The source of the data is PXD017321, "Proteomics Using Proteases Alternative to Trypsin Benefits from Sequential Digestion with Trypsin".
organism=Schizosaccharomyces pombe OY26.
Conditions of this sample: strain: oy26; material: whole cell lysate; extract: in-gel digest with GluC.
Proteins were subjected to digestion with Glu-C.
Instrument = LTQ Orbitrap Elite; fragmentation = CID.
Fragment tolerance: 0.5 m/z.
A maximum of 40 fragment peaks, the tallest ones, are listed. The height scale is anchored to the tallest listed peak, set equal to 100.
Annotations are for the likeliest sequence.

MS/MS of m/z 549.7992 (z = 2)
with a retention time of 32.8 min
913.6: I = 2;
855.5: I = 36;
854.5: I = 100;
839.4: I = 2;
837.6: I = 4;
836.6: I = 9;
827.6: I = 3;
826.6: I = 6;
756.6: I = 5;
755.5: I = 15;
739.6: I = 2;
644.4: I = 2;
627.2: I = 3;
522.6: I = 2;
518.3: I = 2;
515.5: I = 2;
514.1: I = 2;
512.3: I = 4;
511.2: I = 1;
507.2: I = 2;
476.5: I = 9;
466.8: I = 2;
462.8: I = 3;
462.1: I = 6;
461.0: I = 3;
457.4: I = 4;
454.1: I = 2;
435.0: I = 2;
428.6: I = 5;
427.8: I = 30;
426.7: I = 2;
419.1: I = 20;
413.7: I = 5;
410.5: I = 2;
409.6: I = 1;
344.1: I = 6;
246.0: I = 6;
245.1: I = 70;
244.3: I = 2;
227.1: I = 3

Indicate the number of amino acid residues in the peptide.
It has 10 residues.

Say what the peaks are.
854.5 b8, 245.1 y2, 427.8 b8++, 755.5 b7, 836.6 b8-H2O, 476.5 b9++, 826.6 a8, 344.1 y3, 756.6 b7 iso1, 837.6 b8-H2O iso1, 512.3 a5, 627.2 b6

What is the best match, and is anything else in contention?
  SRAPQSKVPE | confident

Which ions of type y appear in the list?
y2 and y3.

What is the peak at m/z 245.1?
At m/z 245.1 the ion is y2, which denotes the last 2 residues (PE), charge 1+.

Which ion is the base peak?
m/z 854.5 is due to b8, that is, the first 8 residues (SRAPQSKV), charge 1+.

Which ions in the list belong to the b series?
b6, b7, b8 and b9.